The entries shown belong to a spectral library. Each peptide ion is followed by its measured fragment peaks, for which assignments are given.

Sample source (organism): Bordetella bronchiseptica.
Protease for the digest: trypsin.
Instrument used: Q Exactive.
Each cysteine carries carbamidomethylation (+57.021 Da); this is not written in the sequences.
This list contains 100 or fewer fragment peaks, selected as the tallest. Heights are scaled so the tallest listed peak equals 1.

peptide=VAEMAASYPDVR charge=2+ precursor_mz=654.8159
-----
101.071: 0.03
102.056: 0.16 (E immonium)
104.053: 0.14 (M immonium)
104.440: 0.05
104.447: 0.04
110.072: 0.20
115.087: 0.05
116.071: 0.03
120.081: 0.11
127.087: 0.04
129.103: 0.18
130.086: 0.10
136.076: 0.93 (Y immonium)
143.118: 0.43 (a2)
147.113: 0.14
155.082: 0.06
158.093: 0.06 (y1-NH3)
159.093: 0.08
166.086: 0.06
167.082: 0.06
169.098: 0.04
169.134: 0.05
170.060: 0.03
171.113: 0.65 (b2)
173.092: 0.04 (internal-AE-CO)
173.129: 0.03
175.090: 0.05 (internal-MA-CO)
175.119: 0.38 (y1)
181.097: 0.04
183.113: 0.03
185.093: 0.08 (internal-PD-CO)
186.124: 0.04
197.129: 0.05
199.181: 0.14
201.087: 0.19 (internal-AE)
203.086: 0.08 (internal-MA)
212.103: 0.04
213.087: 0.05 (internal-PD)
213.160: 0.03
214.120: 0.04
215.139: 0.03
216.098: 0.03
217.137: 0.19
223.107: 0.03
227.175: 0.06
228.134: 0.05
233.096: 0.11 (internal-EM-CO)
235.144: 0.07
242.150: 0.05
245.132: 0.09
246.181: 0.03
253.096: 0.07
257.161: 0.04 (y2-NH3)
261.090: 0.07 (internal-EM)
267.111: 0.03
272.127: 0.04
274.122: 0.07 (internal-MAA)
274.188: 1.00 (y2)
300.156: 0.33 (b3)
302.155: 0.04
312.155: 0.03 (internal-PDV)
314.118: 0.08 (internal-AEM-H2O)
316.169: 0.08
326.172: 0.04
332.128: 0.17 (internal-AEM)
336.119: 0.25
355.198: 0.03
371.192: 0.04
389.180: 0.03
403.165: 0.06 (internal-AEMA)
407.192: 0.06
435.187: 0.05
442.225: 0.07
469.241: 0.14 (y4-NH3)
486.268: 0.19 (y4)
494.239: 0.03
502.238: 0.03 (b5)
503.297: 0.03
574.331: 0.13
602.353: 0.03
645.336: 0.03
649.330: 0.15 (y5)
689.357: 0.07
736.364: 0.33 (y6)
739.409: 0.04
776.392: 0.26
807.259: 0.03
807.401: 0.46 (y7)
860.423: 0.03 (y8-H2O)
875.460: 0.31
878.438: 0.45 (y8)
894.443: 0.03
973.511: 0.06
974.524: 0.11
1009.481: 0.19 (y9)
1064.550: 0.04
1082.578: 0.03
1138.527: 0.09 (y10)
1139.514: 0.05
1209.560: 0.05 (y11)
-----
Confidence: 0.99

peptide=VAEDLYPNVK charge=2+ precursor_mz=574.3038
-----
101.072: 0.03
102.056: 0.14 (E immonium)
104.473: 0.04
104.480: 0.03
110.072: 0.08
115.087: 0.02
120.081: 0.08
127.087: 0.02
129.103: 0.21 (y1-H2O)
130.065: 0.02
130.086: 0.08 (y1-NH3)
136.076: 0.31 (Y immonium)
138.055: 0.18
139.086: 0.02
141.102: 0.02
143.118: 0.61 (a2)
145.060: 0.03
147.113: 0.16 (y1)
155.082: 0.09
159.078: 0.02
159.092: 0.07
167.082: 0.04
169.097: 0.02
171.113: 0.49 (b2)
173.092: 0.14 (internal-AE-CO)
173.129: 0.02
175.120: 0.08
184.109: 0.03 (internal-PN-CO)
185.128: 0.02
186.124: 0.03
187.087: 0.02
187.145: 0.05
195.075: 0.02
196.653: 0.02
199.072: 0.04
199.181: 0.30
201.087: 0.13 (internal-AE)
201.124: 0.09 (internal-DL-CO)
202.053: 0.04
212.103: 0.33 (internal-PN)
213.088: 0.02
213.160: 0.02
215.139: 0.02
217.081: 0.02 (internal-ED-CO)
219.080: 0.06
226.155: 0.03
227.066: 0.05 (internal-ED-H2O)
227.176: 0.13
229.118: 0.04 (internal-DL)
244.166: 0.24
245.077: 0.10 (internal-ED)
246.180: 0.10 (y2)
255.145: 0.05
260.196: 0.03
261.123: 0.02 (internal-YP)
272.173: 0.04
274.103: 0.06
277.084: 0.02
283.177: 0.02
284.127: 0.03
298.104: 0.02 (internal-AED-H2O)
300.155: 0.04 (b3)
311.171: 0.20 (internal-PNV)
316.115: 0.15 (internal-AED)
329.182: 0.03
343.197: 0.03 (y3-NH3)
348.122: 0.03
355.159: 0.02
358.160: 0.06 (internal-EDL)
360.224: 0.06 (y3)
375.166: 0.04 (internal-YPN)
392.182: 0.02 (internal-DLY)
401.203: 0.03
405.218: 0.02
415.183: 0.05 (b4)
417.923: 0.02
422.241: 0.02
429.196: 0.04 (internal-AEDL)
440.251: 0.08 (y4-NH3)
446.240: 0.05
457.278: 1.00 (y4)
471.269: 0.02
474.234: 0.04 (internal-YPNV)
500.269: 0.02
602.325: 0.03
620.340: 0.19 (y5)
660.371: 0.04
666.318: 0.03
699.494: 0.02
723.335: 0.10
733.427: 0.09 (y6)
773.457: 0.04
810.374: 0.29
848.454: 0.13 (y7)
923.460: 0.27
929.475: 0.02
959.480: 0.03 (y8-H2O)
977.496: 0.12 (y8)
1036.549: 0.03
1048.526: 0.09 (y9)
-----
Confidence: 0.99

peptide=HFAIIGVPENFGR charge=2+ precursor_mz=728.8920
-----
101.072: 0.31
102.056: 0.18 (E immonium)
104.053: 0.12
104.361: 0.18
104.368: 0.08
110.072: 0.70 (H immonium)
120.081: 0.71 (F immonium)
127.087: 0.08
129.066: 0.14
129.103: 0.85
130.065: 0.06
130.087: 0.10
136.076: 1.00
141.103: 0.05
143.118: 0.10
145.129: 0.05
147.113: 0.17
155.082: 0.15
157.098: 0.06
157.134: 0.05
158.092: 0.08 (y1-NH3)
159.091: 0.06
166.062: 0.06
169.098: 0.09
169.134: 0.15
171.113: 0.09
173.092: 0.09
173.129: 0.07
175.119: 0.50 (y1)
183.113: 0.12
183.150: 0.21
185.129: 0.06
187.072: 0.06
187.109: 0.05
187.144: 0.09
197.129: 0.12
199.072: 0.05
199.182: 0.24
200.103: 0.09
200.140: 0.06
201.124: 0.14
202.088: 0.06
211.144: 0.17
215.139: 0.11
217.082: 0.07
224.104: 0.10
226.120: 0.07
227.175: 0.17
229.118: 0.06
235.108: 0.07
235.145: 0.05
242.114: 0.07
242.150: 0.13
243.134: 0.07
244.166: 0.33
247.108: 0.11
254.150: 0.07 (internal-GVP)
257.141: 0.27 (a2)
258.110: 0.05
265.119: 0.29
272.163: 0.05
275.102: 0.07
283.141: 0.08
285.134: 0.32 (b2)
293.114: 0.19
324.228: 0.12
338.161: 0.13 (b3-H2O)
341.109: 0.07
356.173: 0.12 (b3)
356.215: 0.07
388.186: 0.07
407.229: 0.14
410.206: 0.06
417.448: 0.10
423.299: 0.09
424.301: 0.09
469.256: 0.11 (b4)
527.284: 0.08
566.413: 0.08
593.330: 0.06
609.262: 0.11
626.355: 0.07
653.421: 0.07
719.346: 0.12 (y6)
722.354: 0.09
723.373: 0.07
739.438: 0.14
769.401: 0.05
823.401: 0.36
825.425: 0.07
875.437: 0.15 (y8)
921.488: 0.05
922.465: 0.26
958.484: 0.06
988.518: 0.20 (y9)
1037.534: 0.06
1050.531: 0.16
1101.620: 0.06 (y10)
1165.956: 0.06
1172.645: 0.15 (y11)
-----
Confidence: 0.99

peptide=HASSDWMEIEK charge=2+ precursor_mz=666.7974
-----
101.072: 0.12
102.055: 0.13 (E immonium)
104.053: 0.06 (M immonium)
104.513: 0.20
110.072: 1.00 (H immonium)
115.087: 0.10
116.071: 0.09
120.081: 0.20
129.103: 0.47 (y1-H2O)
130.086: 0.25 (y1-NH3)
133.061: 0.09
136.076: 0.29
138.055: 0.08
143.118: 0.12
147.113: 0.23 (y1)
148.518: 0.05
155.082: 0.08
157.097: 0.07
157.134: 0.06
158.093: 0.07
159.077: 0.07
159.092: 0.12 (W immonium)
159.113: 0.16
171.150: 0.17
175.120: 0.39
181.109: 0.23 (a2)
185.128: 0.06
187.107: 0.12
193.097: 0.07
197.127: 0.06
199.144: 0.09
201.085: 0.07
204.441: 0.05
209.104: 0.45 (b2)
212.103: 0.16
213.158: 0.06
214.198: 0.05
215.139: 0.07
216.098: 0.06
233.129: 0.09
243.996: 0.07
255.391: 0.05
258.145: 0.24 (y2-H2O)
276.155: 0.08 (y2)
368.191: 0.07
418.027: 0.13
418.077: 0.08
470.666: 0.07
502.255: 0.08
520.246: 0.07
532.284: 0.07
636.089: 0.06
684.278: 0.09 (b6)
734.375: 0.13
802.412: 0.08
835.420: 0.17
926.364: 0.07
944.356: 0.15 (b8)
1006.516: 0.10
1032.454: 0.07
1124.502: 0.09 (y9)
1195.528: 0.07 (y10)
1247.598: 0.07
-----
Confidence: 0.99

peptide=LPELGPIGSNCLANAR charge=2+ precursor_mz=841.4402
-----
101.072: 0.06
102.056: 0.12 (E immonium)
110.072: 0.10
115.087: 0.04
116.071: 0.04
120.081: 0.11
126.055: 0.03
127.087: 0.08 (internal-GP-CO)
129.103: 0.10
130.066: 0.03
130.086: 0.03
133.061: 0.11
136.076: 0.06
147.113: 0.05
155.082: 0.15 (internal-GP)
157.134: 0.03 (internal-LA-CO)
158.093: 0.04 (y1-NH3)
159.092: 0.10
169.097: 0.03
169.134: 0.03
171.113: 0.03 (internal-LG)
173.092: 0.02
175.119: 0.14 (y1)
183.150: 0.49 (a2)
185.129: 0.03 (internal-LA)
185.165: 0.06
186.088: 0.02 (internal-AN)
197.129: 0.05
199.108: 0.23 (internal-PE-CO)
211.144: 0.44 (b2)
212.104: 0.07
215.139: 0.05 (internal-EL-CO)
225.123: 0.04 (internal-EL-H2O)
227.066: 0.05
227.103: 0.72 (internal-PE)
240.135: 0.02 (internal-IGS-H2O)
240.171: 0.07
243.134: 0.05 (internal-EL)
244.093: 0.22
246.156: 0.07 (y2)
254.151: 0.03
258.145: 0.04 (internal-IGS)
268.165: 0.09 (internal-LGP)
275.173: 0.06
284.124: 0.07
300.159: 0.03
312.192: 0.10 (a3)
322.178: 0.10 (b3-H2O)
325.186: 0.04 (internal-GPIG)
340.187: 1.00 (b3)
353.256: 0.06
360.200: 0.08 (y3)
369.215: 0.03
381.252: 0.02 (internal-LGPI)
388.254: 0.03
390.197: 0.03
391.159: 0.02
397.209: 0.20 (internal-PELG)
412.183: 0.02
417.499: 0.02
425.276: 0.16 (a4)
431.236: 0.12 (y4)
453.271: 0.10 (b4)
464.289: 0.03
474.200: 0.04
482.298: 0.14 (a5)
510.295: 0.11 (b5)
544.320: 0.05 (y5)
558.290: 0.17
579.353: 0.06 (a6)
584.376: 0.06
586.798: 0.14 (y11 2+)
607.342: 0.05 (b6)
615.310: 0.07 (y12 2+)
669.327: 0.04
671.847: 0.03 (y13 2+)
692.436: 0.05 (a7)
704.352: 0.09 (y6)
720.432: 0.03 (b7)
775.886: 0.03 (y15-H2O 2+)
784.896: 0.15 (y15 2+)
786.413: 0.02
818.396: 0.10 (y7)
857.507: 0.06
872.448: 0.02
873.452: 0.03
905.427: 0.16 (y8)
945.441: 0.03
962.449: 0.68 (y9)
1004.492: 0.03
1006.487: 0.02
1075.527: 0.13 (y10)
1119.555: 0.02
1154.578: 0.02 (y11-H2O)
1155.569: 0.03 (y11-NH3)
1172.585: 0.61 (y11)
1212.588: 0.07 (y12-NH3)
1229.608: 0.91 (y12)
1342.690: 0.23 (y13)
1471.739: 0.17 (y14)
-----
Confidence: 0.99